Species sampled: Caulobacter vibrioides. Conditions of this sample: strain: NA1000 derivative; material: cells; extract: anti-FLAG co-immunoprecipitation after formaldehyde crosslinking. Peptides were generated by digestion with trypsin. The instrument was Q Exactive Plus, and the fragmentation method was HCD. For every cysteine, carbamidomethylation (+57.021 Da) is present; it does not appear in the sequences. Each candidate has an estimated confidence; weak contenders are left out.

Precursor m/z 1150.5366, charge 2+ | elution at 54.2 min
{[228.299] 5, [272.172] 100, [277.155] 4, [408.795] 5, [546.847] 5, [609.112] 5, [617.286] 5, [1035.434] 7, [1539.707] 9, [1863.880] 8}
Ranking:
#1 LYCPAGVYEVLYNEQGGDPR (0.90)
Formula: C102H150N26O33S
Monoisotopic mass: 2299.0579 Da
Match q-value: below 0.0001
From protein: Electron transfer flavoprotein-ubiquinone oxidoreductase (fzeA, A0A0H3C7Z9)
Protein positions: 500-519
Species: Caulobacter vibrioides
Precursor neutral mass: 2299.059 Da
Fragment ions: 272.172 = y2, 277.155 = b2, 1035.434 = y9, 1539.707 = y13, 1863.880 = y17